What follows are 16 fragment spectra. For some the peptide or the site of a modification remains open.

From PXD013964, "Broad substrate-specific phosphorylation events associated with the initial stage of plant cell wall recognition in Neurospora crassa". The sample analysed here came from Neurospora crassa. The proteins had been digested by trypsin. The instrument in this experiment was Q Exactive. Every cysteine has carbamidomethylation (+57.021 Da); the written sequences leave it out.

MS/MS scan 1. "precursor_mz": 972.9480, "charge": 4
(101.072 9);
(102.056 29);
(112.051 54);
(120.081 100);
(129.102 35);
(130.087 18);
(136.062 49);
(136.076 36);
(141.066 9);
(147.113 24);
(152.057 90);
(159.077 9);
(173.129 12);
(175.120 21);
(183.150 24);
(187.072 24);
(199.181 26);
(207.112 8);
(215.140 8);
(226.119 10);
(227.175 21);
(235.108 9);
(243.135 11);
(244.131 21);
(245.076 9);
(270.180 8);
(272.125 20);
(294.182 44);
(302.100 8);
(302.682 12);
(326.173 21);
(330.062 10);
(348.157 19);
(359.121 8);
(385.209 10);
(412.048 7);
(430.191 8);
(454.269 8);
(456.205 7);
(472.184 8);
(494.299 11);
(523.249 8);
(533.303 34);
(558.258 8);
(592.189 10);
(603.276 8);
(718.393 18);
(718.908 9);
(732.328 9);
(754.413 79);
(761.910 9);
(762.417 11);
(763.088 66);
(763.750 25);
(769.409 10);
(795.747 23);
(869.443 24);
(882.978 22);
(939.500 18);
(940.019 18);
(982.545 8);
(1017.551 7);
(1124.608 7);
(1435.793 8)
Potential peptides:
  FSGT(+79.97)DLEYSDDELGEDGVLLESPLDKLDPYSIFK with an M+2 precursor | 40%
  FSGTDLEY(+79.97)SDDELGEDGVLLESPLDKLDPYSIFK with an M+2 precursor | 30%
  FSGTDLEYS(+79.97)DDELGEDGVLLESPLDKLDPYSIFK with an M+2 precursor | 15%
  FS(+79.97)GTDLEYSDDELGEDGVLLESPLDKLDPYSIFK with an M+2 precursor | 5%
Localization is not certain.
Peak identities under the best match:
- immonium E, 102.056
- immonium F, 120.081
- y1-H2O, 129.102
- y1-NH3, 130.087
- immonium Y, 136.076
- y1, 147.113
- a2, 207.112
- b2, 235.108
- int(GVL), 270.180
- int(DGV), 272.125
- y2, 294.182
- int(GED), 302.100
- int(PLD), 326.173
- int(PYS), 348.157
- int(GEDG), 359.121
- int(DGVL), 385.209
- int(PLDK), 454.269
- y4, 494.299
- b6-H3PO4, 603.276
- y12²⁺, 718.393
- b7-H3PO4, 732.328
- y6, 754.413
- y13²⁺, 761.910
- y13²⁺ isotope, 762.417
- y7, 869.443
- y15²⁺, 882.978
- y18²⁺, 1017.551
- y12, 1435.793

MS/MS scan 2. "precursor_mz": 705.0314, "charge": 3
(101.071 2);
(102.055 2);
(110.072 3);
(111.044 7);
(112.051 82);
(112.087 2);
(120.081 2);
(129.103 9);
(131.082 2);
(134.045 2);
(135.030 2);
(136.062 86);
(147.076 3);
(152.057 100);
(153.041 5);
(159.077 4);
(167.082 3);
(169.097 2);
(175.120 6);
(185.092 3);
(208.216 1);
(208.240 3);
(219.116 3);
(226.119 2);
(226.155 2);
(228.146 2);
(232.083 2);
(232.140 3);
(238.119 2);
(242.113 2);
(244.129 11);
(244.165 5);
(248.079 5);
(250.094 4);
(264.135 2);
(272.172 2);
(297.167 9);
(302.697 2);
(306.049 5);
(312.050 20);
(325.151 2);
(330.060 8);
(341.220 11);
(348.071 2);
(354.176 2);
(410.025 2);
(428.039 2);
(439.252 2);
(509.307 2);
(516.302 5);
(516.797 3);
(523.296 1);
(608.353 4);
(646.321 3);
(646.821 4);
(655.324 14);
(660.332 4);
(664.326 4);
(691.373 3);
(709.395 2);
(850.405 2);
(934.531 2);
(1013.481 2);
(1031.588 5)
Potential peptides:
  ASTTGPTAS(+79.97)KVPPKAEPAPPK with an M+1 precursor | 30%
  ASTT(+79.97)GPTASKVPPKAEPAPPK with an M+1 precursor | 20%
  AST(+79.97)TGPTASKVPPKAEPAPPK with an M+1 precursor | 15%
  ASTTGPT(+79.97)ASKVPPKAEPAPPK with an M+1 precursor | 10%
Localization is not certain.
Peak identities under the best match:
- immonium E, 102.055
- y1-H2O, 129.103
- a2, 131.082
- b2, 159.077
- y2-H2O, 226.155
- b3-H2O, 242.113
- y2, 244.165
- y3, 341.220
- y5, 509.307
- y10²⁺, 516.302
- y7-H2O, 691.373
- y7, 709.395
- y9, 934.531
- y10, 1031.588

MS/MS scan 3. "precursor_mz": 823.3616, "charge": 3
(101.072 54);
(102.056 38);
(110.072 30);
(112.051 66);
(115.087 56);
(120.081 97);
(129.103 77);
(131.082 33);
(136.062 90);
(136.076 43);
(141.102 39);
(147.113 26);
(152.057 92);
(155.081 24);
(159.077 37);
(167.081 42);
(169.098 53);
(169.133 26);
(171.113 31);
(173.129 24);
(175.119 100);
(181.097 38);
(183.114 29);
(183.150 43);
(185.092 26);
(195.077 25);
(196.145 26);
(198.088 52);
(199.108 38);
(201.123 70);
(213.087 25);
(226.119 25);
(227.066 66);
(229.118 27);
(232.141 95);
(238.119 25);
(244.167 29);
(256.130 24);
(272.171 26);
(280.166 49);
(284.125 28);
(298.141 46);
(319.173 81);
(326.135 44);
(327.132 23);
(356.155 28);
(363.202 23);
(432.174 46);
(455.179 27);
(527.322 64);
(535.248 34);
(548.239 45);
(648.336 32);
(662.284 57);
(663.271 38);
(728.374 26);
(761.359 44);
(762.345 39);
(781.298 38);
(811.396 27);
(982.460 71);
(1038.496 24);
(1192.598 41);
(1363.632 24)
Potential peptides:
  TPTT(+79.97)PTYQFSGSTGSLVNGSGDGR with an M+1 precursor | 15%
  TPTTPTYQFS(+79.97)GSTGSLVN(+0.98)GSGDGR | 15%
  TPTTPTYQFSGST(+79.97)GSLVNGSGDGR with an M+1 precursor | 10%
  TPTTPTYQFSGSTGS(+79.97)LVNGSGDGR with an M+1 precursor | 10%
Peak identities under the best match:
- immonium Q, 101.072
- immonium F, 120.081
- immonium Y, 136.076
- a2, 171.113
- y1, 175.119
- b2-H2O, 181.097
- b2, 199.108
- y2, 232.141
- y6, 548.239
- y7, 662.284
- y8, 761.359

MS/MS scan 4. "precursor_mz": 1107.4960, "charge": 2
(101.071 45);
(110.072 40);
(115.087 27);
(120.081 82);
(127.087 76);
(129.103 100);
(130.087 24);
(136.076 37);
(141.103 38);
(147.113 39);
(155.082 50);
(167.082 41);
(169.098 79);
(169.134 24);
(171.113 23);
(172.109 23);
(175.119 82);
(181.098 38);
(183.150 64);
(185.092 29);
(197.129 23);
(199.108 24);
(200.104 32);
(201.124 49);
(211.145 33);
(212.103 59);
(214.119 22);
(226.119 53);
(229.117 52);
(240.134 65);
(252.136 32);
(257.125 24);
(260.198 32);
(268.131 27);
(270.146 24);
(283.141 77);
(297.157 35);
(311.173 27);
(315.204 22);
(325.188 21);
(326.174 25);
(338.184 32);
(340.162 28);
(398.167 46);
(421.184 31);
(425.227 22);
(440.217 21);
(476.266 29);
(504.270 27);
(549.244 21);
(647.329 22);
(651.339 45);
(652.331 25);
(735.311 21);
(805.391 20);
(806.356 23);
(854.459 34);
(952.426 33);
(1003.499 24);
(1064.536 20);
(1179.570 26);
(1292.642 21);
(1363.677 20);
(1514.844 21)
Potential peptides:
  S(+79.97)SAGPGQDAALDADNIFDELK | 80%
  SS(+79.97)AGPGQDAALDADNIFDELK | 10%
Localization is not certain.
Peak identities under the best match:
- immonium Q, 101.071
- immonium F, 120.081
- y1-H2O, 129.103
- y1-NH3, 130.087
- y1, 147.113
- y2, 260.198
- y4, 504.270
- y5, 651.339
- y9, 1064.536
- y10, 1179.570
- y11, 1292.642
- y12, 1363.677

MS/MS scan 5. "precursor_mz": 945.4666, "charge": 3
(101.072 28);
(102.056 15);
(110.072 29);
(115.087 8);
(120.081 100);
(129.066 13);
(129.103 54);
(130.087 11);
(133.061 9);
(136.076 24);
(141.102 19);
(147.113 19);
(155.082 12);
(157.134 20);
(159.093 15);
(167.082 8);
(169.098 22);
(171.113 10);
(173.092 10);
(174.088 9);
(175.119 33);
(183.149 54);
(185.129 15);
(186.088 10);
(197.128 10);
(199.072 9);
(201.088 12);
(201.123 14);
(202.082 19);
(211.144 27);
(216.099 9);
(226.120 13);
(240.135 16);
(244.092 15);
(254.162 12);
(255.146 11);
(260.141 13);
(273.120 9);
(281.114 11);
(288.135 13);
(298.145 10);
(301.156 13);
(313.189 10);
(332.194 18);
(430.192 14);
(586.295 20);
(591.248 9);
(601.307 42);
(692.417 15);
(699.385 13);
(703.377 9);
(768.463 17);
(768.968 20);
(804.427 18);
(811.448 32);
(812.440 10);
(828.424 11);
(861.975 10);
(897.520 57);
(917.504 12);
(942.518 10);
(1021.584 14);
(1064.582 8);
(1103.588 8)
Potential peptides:
  NSAGSIVSIERS(+79.97)PYDLFLTSQALER with an M+1 precursor | 55%
  NSAGSIVS(+79.97)IERSPYDLFLTSQALER with an M+1 precursor | 20%
  NSAGS(+79.97)IVSIERSPYDLFLTSQALER with an M+1 precursor | 5%
Localization is not certain.
Peak identities under the best match:
- immonium Q, 101.072
- immonium E, 102.056
- immonium F, 120.081
- immonium Y, 136.076
- a2, 174.088
- y1, 175.119
- b2, 202.082
- int(SAG), 216.099
- b3, 273.120
- int(QAL), 313.189
- y6, 703.377
- y7, 804.427
- y8, 917.504
- y9, 1064.582
- y19-H3PO4²⁺, 1103.588

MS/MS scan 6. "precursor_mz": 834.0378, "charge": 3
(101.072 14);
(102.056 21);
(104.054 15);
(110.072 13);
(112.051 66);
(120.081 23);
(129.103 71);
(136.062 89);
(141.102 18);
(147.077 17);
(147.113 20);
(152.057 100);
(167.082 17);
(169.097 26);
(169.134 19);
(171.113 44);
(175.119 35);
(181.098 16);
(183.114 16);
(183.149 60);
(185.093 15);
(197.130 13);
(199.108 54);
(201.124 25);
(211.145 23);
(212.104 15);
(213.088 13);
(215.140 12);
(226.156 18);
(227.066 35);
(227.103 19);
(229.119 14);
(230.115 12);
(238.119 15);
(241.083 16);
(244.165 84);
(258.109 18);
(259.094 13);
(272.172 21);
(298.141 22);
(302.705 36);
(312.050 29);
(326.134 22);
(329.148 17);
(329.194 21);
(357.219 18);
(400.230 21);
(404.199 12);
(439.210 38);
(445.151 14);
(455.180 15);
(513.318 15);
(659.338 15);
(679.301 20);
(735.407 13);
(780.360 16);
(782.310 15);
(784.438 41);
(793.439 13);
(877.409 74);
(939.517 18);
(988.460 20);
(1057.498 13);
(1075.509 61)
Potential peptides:
  QEAPS(+79.97)PTSSM(+15.99)TPLPTPTSTSCPK with an M+2 precursor | 50%
  QEAPSPTSSM(+15.99)T(+79.97)PLPTPTSTSCPK with an M+2 precursor | 20%
  QEAPSPTS(+79.97)SM(+15.99)TPLPTPTSTSCPK with an M+2 precursor | 5%
  QEAPSPT(+79.97)SSM(+15.99)TPLPTPTSTSCPK with an M+2 precursor | 5%
Localization is not certain.
Peak identities under the best match:
- a1, 101.072
- immonium E, 102.056
- immonium M, 104.054
- y1-H2O, 129.103
- y1, 147.113
- y2-H2O, 226.156
- a2, 230.115
- b2-NH3, 241.083
- y2, 244.165
- b2, 258.109
- int(EAP), 298.141
- b3, 329.148
- y3, 404.199
- y8²⁺, 439.210
- y6, 679.301
- y7, 780.360
- y8, 877.409
- y10-H2O, 1057.498
- y10, 1075.509

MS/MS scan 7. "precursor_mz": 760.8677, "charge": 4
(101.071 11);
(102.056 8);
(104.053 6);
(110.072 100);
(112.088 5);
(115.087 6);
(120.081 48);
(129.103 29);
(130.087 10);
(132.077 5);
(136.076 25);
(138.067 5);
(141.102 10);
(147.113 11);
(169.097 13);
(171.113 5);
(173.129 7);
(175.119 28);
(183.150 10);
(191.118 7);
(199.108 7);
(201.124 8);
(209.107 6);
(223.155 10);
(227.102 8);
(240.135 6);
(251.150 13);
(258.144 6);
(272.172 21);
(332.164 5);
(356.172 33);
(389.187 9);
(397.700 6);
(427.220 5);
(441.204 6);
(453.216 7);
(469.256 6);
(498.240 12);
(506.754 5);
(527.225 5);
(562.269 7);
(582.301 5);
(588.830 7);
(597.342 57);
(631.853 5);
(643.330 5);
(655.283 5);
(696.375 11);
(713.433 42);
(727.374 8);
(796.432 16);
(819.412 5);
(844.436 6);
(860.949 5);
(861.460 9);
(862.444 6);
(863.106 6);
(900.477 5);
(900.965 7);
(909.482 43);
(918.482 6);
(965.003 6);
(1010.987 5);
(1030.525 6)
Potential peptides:
  FAHLSSTHNQPESIES(+79.97)PPRQSGPIVSR with an M+2 precursor | 90%
Modified residues: phosphorylation on S16
Peak identities:
- immonium Q, 101.071
- immonium E, 102.056
- immonium H, 110.072
- immonium R-NH3, 112.088
- immonium F, 120.081
- int(LS-CO), 173.129
- y1, 175.119
- a2, 191.118
- int(PE-CO), 199.108
- int(LS), 201.124
- int(HL-CO), 223.155
- int(PE), 227.102
- int(HL), 251.150
- b3, 356.172
- int(PESI), 427.220
- b4, 469.256
- b9²⁺, 498.240
- b10²⁺, 562.269
- y11-NH3²⁺, 588.830
- y11²⁺, 597.342
- y12-H3PO4²⁺, 631.853
- y13-H3PO4²⁺, 696.375
- y15-H3PO4²⁺, 796.432
- y16-H3PO4²⁺, 860.949
- y17-H3PO4²⁺, 909.482
- y19-H3PO4²⁺, 1030.525

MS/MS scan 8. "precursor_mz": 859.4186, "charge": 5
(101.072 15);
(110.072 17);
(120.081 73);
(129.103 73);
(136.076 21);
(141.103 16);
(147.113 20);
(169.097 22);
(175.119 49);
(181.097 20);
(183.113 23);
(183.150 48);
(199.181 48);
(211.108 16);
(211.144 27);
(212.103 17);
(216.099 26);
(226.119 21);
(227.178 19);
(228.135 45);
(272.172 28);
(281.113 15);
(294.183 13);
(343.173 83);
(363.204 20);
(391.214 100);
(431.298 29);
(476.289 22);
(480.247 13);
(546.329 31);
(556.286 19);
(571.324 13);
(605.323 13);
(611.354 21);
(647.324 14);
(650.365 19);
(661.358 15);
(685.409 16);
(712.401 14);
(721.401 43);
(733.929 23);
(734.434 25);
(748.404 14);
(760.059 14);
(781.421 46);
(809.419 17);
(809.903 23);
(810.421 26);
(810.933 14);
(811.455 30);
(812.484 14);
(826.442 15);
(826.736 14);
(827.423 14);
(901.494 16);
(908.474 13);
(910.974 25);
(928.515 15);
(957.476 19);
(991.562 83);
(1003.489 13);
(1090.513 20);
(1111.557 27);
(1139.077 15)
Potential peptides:
  RADPPIAPT(+79.97)PQNT(+79.97)PLNTAPISSHAQQPGVASIKEEDLDR with an M+1 precursor | 40%
  RADPPIAPT(+79.97)PQNTPLNT(+79.97)APISSHAQQPGVASIKEEDLDR with an M+1 precursor | 5%
  RADPPIAPT(+79.97)PQNTPLNTAPISSHAQQPGVAS(+79.97)IKEEDLDR with an M+1 precursor | 5%
Localization is not certain.
Peak identities under the best match:
- immonium Q, 101.072
- immonium H, 110.072
- y1, 175.119
- b4-NH3²⁺, 212.103
- b3, 343.173
- b6, 650.365
- b7, 721.401
- b9-H3PO4, 901.494
- y21²⁺, 1139.077

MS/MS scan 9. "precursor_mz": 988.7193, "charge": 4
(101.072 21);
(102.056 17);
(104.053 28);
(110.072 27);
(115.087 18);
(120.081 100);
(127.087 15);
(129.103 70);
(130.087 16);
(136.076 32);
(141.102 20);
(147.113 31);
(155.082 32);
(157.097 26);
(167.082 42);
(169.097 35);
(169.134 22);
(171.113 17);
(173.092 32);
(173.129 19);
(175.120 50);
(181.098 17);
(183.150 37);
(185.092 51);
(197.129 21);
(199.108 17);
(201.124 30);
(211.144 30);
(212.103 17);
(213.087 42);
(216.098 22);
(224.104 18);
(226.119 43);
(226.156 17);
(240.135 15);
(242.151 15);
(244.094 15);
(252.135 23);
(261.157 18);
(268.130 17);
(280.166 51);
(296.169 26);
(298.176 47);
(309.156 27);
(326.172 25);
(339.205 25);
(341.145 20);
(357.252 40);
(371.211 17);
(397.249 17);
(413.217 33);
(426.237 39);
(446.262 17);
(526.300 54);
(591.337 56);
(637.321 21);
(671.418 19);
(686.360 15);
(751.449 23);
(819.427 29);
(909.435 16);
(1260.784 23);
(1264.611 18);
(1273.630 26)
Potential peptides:
  SPLQPYPGS(+79.97)PPGFPTSLLSYTNHASPPQSASDPYRR with an M+2 precursor | 40%
Peak identities:
- immonium Q, 101.072
- immonium H, 110.072
- immonium F, 120.081
- immonium Y, 136.076
- a2, 157.097
- b2-H2O, 167.082
- y1, 175.120
- b2, 185.092
- int(PPG), 252.135
- b3-H2O, 280.166
- y4²⁺, 296.169
- b3, 298.176
- int(PLQ), 339.205
- b4, 426.237
- y4, 591.337
- y11²⁺, 637.321
- b6, 686.360
- b9-H3PO4, 909.435
- y23-NH3²⁺, 1264.611
- y11, 1273.630

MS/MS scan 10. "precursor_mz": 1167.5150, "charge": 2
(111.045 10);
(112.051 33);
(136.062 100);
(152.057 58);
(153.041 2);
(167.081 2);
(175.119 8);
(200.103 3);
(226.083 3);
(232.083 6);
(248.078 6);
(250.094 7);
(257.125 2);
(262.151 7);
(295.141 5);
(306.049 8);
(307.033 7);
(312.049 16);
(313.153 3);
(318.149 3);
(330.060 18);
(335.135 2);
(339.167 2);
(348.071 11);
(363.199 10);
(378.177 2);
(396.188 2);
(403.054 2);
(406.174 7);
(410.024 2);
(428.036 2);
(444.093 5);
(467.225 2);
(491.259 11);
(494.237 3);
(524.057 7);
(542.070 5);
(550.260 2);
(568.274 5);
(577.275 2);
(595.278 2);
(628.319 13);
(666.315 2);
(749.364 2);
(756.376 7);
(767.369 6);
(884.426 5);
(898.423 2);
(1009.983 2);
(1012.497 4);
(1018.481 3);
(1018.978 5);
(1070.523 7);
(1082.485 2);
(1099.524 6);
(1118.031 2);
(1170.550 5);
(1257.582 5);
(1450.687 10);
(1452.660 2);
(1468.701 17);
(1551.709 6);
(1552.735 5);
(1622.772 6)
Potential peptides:
  AQGPSATAT(+79.97)PNSASQQQHQTSR with an M+1 precursor | 95%
Modified residues: phosphorylation on T9
Peak identities:
- y1, 175.119
- b2, 200.103
- b3, 257.125
- y2, 262.151
- int(GPSA), 313.153
- y3, 363.199
- y4, 491.259
- b6-H2O, 494.237
- b7-H2O, 595.278
- y5, 628.319
- b8-H2O, 666.315
- y6, 756.376
- b9-H3PO4, 767.369
- y7, 884.426
- y8, 1012.497
- y20-H3PO4²⁺, 1018.481
- y20-H3PO4²⁺ isotope, 1018.978
- y9-NH3, 1082.485
- y9, 1099.524
- parent-H3PO4²⁺, 1118.031
- y10, 1170.550
- y11, 1257.582
- y13-H2O, 1450.687
- y13, 1468.701
- y14-H3PO4, 1551.709
- y15-H3PO4, 1622.772

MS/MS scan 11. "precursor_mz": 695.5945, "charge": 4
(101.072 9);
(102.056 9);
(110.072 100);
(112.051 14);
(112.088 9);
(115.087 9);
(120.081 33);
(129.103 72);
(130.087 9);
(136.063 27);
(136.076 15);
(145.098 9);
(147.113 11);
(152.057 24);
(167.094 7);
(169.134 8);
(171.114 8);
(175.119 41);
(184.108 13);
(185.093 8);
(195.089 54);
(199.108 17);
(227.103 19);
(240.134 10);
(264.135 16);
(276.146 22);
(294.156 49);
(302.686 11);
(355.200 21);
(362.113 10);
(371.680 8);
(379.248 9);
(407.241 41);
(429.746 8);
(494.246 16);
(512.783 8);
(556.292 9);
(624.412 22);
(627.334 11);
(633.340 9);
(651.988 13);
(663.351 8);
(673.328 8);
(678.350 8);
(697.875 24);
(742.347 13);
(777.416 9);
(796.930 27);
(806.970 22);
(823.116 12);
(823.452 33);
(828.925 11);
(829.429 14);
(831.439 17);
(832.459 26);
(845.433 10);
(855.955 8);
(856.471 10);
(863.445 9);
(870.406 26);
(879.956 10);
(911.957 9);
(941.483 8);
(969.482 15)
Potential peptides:
  HGVIPEKPPS(+79.97)PTPM(+15.99)IQEAIEEARR with an M+1 precursor | 90%
Modified residues: phosphorylation on S10 and oxidation on M14
Peak identities:
- immonium Q, 101.072
- immonium E, 102.056
- immonium H, 110.072
- immonium R-NH3, 112.088
- a2, 167.094
- y1, 175.119
- b2, 195.089
- b3-H2O, 276.146
- b3, 294.156
- int(PEK), 355.200
- int(PPS(+79.97)), 362.113
- a4, 379.248
- b4, 407.241
- b8²⁺, 429.746
- b10-H3PO4²⁺, 512.783
- b6, 633.340
- y17³⁺, 673.328
- y14-CH4SO²⁺, 796.930
- y14²⁺, 828.925
- y14²⁺ isotope, 829.429
- y15-H3PO4²⁺, 863.445
- y16-H3PO4²⁺, 911.957

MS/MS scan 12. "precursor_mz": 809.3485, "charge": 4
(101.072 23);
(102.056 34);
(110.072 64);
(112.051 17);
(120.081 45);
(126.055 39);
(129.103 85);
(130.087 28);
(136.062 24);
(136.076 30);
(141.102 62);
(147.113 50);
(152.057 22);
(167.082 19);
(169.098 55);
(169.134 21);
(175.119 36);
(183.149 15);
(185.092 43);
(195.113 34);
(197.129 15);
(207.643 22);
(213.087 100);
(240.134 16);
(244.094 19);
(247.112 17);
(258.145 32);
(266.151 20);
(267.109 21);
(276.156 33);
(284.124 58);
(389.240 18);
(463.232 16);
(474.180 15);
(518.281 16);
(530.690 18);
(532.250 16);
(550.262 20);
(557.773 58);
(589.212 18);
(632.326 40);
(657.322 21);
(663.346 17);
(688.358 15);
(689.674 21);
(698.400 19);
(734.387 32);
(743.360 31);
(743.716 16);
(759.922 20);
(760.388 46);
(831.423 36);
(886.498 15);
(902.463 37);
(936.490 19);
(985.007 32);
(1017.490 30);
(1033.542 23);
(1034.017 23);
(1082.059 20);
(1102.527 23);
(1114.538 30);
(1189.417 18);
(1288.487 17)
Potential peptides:
  KDDDDS(+79.97)ESADEVPVHESLAPDAAQNEIEK with an M+1 precursor | 55%
  KDDDDSES(+79.97)ADEVPVHESLAPDAAQNEIEK with an M+1 precursor | 40%
Localization is not certain.
Peak identities under the best match:
- immonium Q, 101.072
- immonium E, 102.056
- immonium H, 110.072
- y1-H2O, 129.103
- y1-NH3, 130.087
- y1, 147.113
- y2-H2O, 258.145
- y2, 276.156
- int(APD), 284.124
- y3, 389.240
- int(PVHE), 463.232
- b4, 474.180
- y4, 518.281
- b10-H3PO4²⁺, 530.690
- int(PVHES), 550.262
- y10²⁺, 557.773
- b5, 589.212
- y5, 632.326
- int(PVHESL), 663.346
- y6-NH3, 743.360
- y6, 760.388
- y7, 831.423
- y8, 902.463
- y9, 1017.490
- y10, 1114.538
- b11-H3PO4, 1189.417
- b12-H3PO4, 1288.487

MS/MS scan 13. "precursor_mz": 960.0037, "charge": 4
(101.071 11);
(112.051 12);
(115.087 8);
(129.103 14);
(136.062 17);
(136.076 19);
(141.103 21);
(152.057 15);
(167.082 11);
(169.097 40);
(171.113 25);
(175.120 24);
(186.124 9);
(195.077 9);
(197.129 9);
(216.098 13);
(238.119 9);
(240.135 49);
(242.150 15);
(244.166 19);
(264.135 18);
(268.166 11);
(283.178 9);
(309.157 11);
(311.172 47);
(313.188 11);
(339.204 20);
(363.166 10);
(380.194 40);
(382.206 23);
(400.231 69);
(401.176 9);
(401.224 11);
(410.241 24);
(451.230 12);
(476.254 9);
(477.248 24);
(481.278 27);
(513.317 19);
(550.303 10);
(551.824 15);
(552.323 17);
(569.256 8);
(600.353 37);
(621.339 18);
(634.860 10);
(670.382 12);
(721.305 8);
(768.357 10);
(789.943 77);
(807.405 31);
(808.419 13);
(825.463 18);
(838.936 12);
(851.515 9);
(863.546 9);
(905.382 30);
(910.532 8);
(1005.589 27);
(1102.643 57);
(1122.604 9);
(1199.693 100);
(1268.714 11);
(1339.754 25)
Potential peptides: unassigned

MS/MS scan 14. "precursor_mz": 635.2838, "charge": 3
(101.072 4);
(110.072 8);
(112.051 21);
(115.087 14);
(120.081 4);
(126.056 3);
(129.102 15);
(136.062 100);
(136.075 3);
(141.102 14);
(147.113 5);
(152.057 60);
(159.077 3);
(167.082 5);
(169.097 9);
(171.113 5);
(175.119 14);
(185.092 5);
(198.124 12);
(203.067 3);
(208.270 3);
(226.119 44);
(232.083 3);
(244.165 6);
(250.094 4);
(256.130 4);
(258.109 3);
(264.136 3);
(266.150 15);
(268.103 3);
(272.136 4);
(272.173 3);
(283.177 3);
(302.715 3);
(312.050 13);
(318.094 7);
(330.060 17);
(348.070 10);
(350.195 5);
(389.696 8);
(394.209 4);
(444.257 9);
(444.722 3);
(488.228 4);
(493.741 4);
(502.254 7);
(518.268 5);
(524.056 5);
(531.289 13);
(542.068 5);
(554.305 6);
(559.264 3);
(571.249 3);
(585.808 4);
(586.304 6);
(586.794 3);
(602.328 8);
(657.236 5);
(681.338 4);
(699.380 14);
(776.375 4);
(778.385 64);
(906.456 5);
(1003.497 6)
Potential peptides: none found

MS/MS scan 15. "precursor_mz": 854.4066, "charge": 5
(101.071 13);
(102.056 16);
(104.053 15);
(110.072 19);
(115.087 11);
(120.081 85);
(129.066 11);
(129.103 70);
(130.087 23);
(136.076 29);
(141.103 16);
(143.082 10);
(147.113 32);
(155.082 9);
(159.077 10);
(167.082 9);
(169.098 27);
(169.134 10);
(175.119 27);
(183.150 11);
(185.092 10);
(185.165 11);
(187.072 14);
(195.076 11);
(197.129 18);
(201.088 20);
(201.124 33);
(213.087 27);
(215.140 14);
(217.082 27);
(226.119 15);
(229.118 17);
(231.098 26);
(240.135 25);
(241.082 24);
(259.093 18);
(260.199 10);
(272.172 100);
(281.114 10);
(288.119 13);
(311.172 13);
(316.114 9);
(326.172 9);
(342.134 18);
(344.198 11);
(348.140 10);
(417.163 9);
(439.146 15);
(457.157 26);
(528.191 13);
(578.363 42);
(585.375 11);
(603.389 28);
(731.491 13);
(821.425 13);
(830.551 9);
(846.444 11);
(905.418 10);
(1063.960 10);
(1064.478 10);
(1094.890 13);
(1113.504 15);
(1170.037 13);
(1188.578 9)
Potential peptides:
  EETDAELVDS(+79.97)DIRGETSGGSNERLEPEDPDLVKPVFLK with an M+2 precursor | 15%
  EET(+79.97)DAELVDSDIRGETSGGSNERLEPEDPDLVKPVFLK with an M+2 precursor | 10%
  EETDAELVDSDIRGETS(+79.97)GGSNERLEPEDPDLVKPVFLK with an M+2 precursor | 10%
  EETDAELVDSDIRGETSGGS(+79.97)NERLEPEDPDLVKPVFLK with an M+2 precursor | 10%
Localization is not certain.
Peak identities under the best match:
- a1, 102.056
- immonium F, 120.081
- y1-H2O, 129.103
- y1-NH3, 130.087
- y1, 147.113
- a2, 231.098
- b2-H2O, 241.082
- b2, 259.093
- y2, 260.199
- int(TDA), 288.119
- int(DAE), 316.114
- int(PDL), 326.172
- b3-H2O, 342.134
- int(PVF), 344.198
- int(ETDA), 417.163
- b4-H2O, 457.157
- b5-H2O, 528.191
- y10²⁺, 578.363
- y5, 603.389
- y6, 731.491
- y7, 830.551

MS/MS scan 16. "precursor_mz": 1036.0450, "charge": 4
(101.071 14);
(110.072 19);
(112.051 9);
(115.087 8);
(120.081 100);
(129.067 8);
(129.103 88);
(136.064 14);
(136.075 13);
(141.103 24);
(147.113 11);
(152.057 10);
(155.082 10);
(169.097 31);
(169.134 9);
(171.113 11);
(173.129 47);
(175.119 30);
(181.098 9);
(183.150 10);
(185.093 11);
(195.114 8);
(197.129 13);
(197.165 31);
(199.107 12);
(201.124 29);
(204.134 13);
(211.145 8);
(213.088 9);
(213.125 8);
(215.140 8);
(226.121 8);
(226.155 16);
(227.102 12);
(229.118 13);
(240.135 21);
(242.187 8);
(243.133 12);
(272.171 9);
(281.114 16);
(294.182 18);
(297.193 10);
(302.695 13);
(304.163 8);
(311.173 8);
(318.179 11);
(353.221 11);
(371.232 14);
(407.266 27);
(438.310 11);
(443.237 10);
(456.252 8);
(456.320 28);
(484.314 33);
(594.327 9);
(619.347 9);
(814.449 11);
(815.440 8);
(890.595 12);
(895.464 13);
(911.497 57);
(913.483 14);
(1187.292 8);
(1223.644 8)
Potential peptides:
  KIEIPPVLPDFEPAKAPS(+79.97)PAPKPASTASPSQPPATQVNGK with an M+1 precursor | 30%
  KIEIPPVLPDFEPAKAPSPAPKPASTAS(+79.97)PSQPPATQVNGK with an M+1 precursor | 25%
Localization is not certain.
Peak identities under the best match:
- immonium Q, 101.071
- immonium F, 120.081
- y1-H2O, 129.103
- y1, 147.113
- y2, 204.134
- b2, 242.187
- int(PPV), 294.182
- int(PAK), 297.193
- y3, 318.179
- b3-H2O, 353.221
- b3, 371.232
- int(IPPV), 407.266
- y9²⁺, 456.252
- a4, 456.320
- b4, 484.314
- int(PPATQV), 594.327
- int(PPVLPD), 619.347
- y8, 814.449
- y9, 911.497
- y12, 1223.644